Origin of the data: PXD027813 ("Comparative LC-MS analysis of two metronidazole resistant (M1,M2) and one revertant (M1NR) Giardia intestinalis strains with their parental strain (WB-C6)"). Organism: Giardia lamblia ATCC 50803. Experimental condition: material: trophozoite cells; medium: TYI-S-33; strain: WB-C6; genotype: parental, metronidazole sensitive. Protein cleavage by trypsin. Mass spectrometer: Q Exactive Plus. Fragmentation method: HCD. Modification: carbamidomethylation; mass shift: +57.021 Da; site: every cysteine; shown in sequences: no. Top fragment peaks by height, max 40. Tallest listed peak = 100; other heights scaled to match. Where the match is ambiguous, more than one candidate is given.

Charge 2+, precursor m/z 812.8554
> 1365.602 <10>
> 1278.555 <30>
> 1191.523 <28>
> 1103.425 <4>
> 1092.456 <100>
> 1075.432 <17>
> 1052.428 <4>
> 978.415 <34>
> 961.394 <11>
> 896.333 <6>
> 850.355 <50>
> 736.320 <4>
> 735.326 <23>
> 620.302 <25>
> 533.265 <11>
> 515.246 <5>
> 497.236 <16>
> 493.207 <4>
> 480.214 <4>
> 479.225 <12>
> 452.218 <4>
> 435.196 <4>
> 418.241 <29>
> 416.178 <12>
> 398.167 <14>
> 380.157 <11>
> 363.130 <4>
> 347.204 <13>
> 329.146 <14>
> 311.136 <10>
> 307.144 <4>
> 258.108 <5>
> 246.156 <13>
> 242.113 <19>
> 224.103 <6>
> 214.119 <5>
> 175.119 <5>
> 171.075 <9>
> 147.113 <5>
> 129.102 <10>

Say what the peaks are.
175.119 -> y1+; 246.156 -> y2+; 347.204 -> y3+; 418.241 -> y4+; 620.302 -> y6+; 735.326 -> y7+; 850.355 -> y8+; 978.415 -> y9+; 1191.523 -> y11+; 1278.555 -> y12+; 1365.602 -> y13+; 1092.456 -> b11+; 961.394 -> y9-NH3+; 242.113 -> b3-H2O+; 329.146 -> b4-H2O+; 416.178 -> b5-H2O+; 515.246 -> b6-H2O+; 214.119 -> internal-VN

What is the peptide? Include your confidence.
GTTSSVNQDDSDATAR
Estimated probability: 0.99

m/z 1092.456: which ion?
m/z 1092.456 = b11+; the first 11 residues (GTTSSVNQDDS), charge 1+.